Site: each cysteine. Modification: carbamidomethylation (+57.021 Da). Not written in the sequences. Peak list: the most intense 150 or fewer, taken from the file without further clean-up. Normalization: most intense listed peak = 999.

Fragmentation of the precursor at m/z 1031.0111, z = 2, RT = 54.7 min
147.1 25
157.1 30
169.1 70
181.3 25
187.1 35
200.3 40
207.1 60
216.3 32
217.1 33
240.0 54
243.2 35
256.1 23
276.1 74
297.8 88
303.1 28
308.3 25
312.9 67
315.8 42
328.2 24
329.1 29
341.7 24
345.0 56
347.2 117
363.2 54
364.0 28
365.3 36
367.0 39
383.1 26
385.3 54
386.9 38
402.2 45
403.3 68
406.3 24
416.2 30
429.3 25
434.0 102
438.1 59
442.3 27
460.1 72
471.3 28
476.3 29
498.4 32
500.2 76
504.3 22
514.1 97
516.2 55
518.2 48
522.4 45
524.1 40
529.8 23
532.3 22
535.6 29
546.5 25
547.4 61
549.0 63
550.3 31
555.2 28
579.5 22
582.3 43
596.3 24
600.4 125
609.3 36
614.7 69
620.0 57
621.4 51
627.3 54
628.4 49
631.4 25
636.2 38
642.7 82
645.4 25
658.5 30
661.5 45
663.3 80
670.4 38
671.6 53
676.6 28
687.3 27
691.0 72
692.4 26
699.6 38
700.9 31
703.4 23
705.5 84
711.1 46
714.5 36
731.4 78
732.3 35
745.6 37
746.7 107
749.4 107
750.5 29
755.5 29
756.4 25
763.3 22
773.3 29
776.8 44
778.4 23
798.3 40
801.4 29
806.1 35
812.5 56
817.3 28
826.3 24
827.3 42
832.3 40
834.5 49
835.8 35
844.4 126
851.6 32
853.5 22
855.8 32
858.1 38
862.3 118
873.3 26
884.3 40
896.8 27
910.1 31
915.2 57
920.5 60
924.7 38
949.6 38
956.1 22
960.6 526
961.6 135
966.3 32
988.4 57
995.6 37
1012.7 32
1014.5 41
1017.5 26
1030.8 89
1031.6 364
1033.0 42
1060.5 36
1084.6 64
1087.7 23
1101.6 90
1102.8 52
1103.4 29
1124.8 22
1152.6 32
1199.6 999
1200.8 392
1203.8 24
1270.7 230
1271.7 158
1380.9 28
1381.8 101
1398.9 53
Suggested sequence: IEGESFQAPAAPSAGTSIAEK (99%)
Elemental formula: C89H141N23O33 | Mass error: +0.7 ppm | Bond coverage: 12 of 20 | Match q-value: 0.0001 | Order not shown by the fragments: I1-E2, G3-E4, P9-A11, P12-A14, G15-T16, S17-I18
Annotation:
mz,ion
147.1,y1+
243.2,b2+
276.1,y2+
347.2,y3+
429.3,b4+
442.3,y4-H2O+
516.2,b5+
547.4,y5+
600.4,y13++
631.4,y6-NH3+
645.4,b6-H2O+
663.3,b6+
687.3,y7-H2O+
705.5,y7+
773.3,b7-H2O+
844.4,b8-H2O+
862.3,b8+
960.6,y10+
961.6,y10+ isotope
1014.5,y11-NH3+
1101.6,b11+
1199.6,y13+
1200.8,y13+ isotope
1270.7,y14+
1271.7,y14+ isotope
1381.8,y15-NH3+

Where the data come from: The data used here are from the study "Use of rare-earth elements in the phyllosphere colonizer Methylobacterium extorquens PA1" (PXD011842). The biological material was derived from Methylorubrum extorquens PA1. Experimental condition: strain: PA1; material: bacterial cells. Proteins were proteolysed with trypsin. Spectra were acquired by HCD fragmentation; the instrument was Orbitrap Fusion. Low-resolution MS/MS; allow 0.5 m/z on fragment masses.